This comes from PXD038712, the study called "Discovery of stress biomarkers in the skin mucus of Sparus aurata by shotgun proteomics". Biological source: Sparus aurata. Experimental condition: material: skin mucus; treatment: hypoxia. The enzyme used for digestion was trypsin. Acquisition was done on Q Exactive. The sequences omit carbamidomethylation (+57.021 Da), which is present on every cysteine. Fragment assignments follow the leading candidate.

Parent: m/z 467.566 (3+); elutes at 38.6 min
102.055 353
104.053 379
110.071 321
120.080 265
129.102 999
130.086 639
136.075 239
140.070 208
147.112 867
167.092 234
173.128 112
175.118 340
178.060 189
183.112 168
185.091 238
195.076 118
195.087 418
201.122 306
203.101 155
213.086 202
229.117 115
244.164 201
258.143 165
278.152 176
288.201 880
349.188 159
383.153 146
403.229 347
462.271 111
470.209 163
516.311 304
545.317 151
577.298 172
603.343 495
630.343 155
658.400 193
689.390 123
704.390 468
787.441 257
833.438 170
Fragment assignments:
- y1, 147.112
- y2, 278.152
- y3, 349.188
- y4, 462.271
- y5, 577.298
- b2, 195.087
- b9^2+, 470.209
- y1-H2O, 129.102
- y1-NH3, 130.086
- a2, 167.092
- imm E, 102.055
- imm M, 104.053
- imm H, 110.071
Sequence: GHGSKEDIDIAMK (firm, 99%)
Modified residues: none; Share of listed intensity explained: 43%; Backbone bonds with an ion: 6 of 12; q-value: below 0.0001; From protein: 3-hydroxyacyl-CoA dehydrogenase (HADH, A0A671WSK9); Taxon: Sparus aurata; Neutral mass: 1399.676 Da
Likely interfering peptide: ETTSLDLR/2 at m/z 467.75, with y1 175.118, y2 288.201, y3 403.229, y4 516.311, y5 603.343, y6 704.390